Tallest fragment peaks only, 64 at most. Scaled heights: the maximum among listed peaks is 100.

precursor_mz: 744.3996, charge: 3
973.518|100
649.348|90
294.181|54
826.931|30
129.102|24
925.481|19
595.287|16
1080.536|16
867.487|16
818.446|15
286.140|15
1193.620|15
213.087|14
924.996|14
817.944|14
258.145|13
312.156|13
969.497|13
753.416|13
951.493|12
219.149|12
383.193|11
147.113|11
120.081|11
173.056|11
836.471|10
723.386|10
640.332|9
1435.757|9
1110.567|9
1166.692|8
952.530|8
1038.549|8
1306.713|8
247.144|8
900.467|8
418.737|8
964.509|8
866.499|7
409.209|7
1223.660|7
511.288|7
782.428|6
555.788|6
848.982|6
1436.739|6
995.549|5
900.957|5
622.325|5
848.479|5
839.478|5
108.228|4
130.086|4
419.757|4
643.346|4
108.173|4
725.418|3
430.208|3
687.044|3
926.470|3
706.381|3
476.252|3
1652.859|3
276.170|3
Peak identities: 147.11 y1, 294.18 y2, 409.21 y3, 595.29 y4, 723.39 y5, 836.47 y6, 418.74 y6²⁺, 951.49 y7, 476.25 y7²⁺, 1080.54 y8, 1193.62 y9, 1306.71 y10, 1435.76 y11, 782.43 y12²⁺, 817.94 y13²⁺, 925.00 y15²⁺, 973.52 y16²⁺, 649.35 y16³⁺, 687.04 y17³⁺, 173.06 b2, 286.14 b3, 383.19 b4, 1038.55 b10, 969.50 b17²⁺, 129.10 y1-H2O, 130.09 y1-NH3, 276.17 y2-H2O, 964.51 y16-H2O²⁺, 258.15 a3, 213.09 int PD, 312.16 int PDV, 430.21 int KWD, 511.29 int PDVAK, 640.33 int PDVAKE, 120.08 immonium F, 818.45 y13²⁺ iso1
Proposed peptide: DGLPDVAKEIIEDLKWDFK
Assignment confidence: 90%
Formula: C103H159N23O32; Monoisotopic mass: 2230.1522 Da; Precursor error: +11.1 ppm; Share of listed intensity explained: 73%; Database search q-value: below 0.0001; From protein: Glycine--tRNA ligase (glyQS, F0RFH7); Position in protein: 423-441; Species: Cellulophaga lytica; Observed mass: 2230.177 Da; Residues whose order the peaks leave open: D1-G2, D5-V6

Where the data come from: The study covers Cellulophaga lytica and Pseudosulfitobacter pseudonitzschiae. Sample conditions: material: cells from agar colonies; medium: RMAR agar (1.2% agar). Proteolysis: trypsin. The peptide ions were fragmented by HCD; the mass spectrometer was Orbitrap Exploris 480.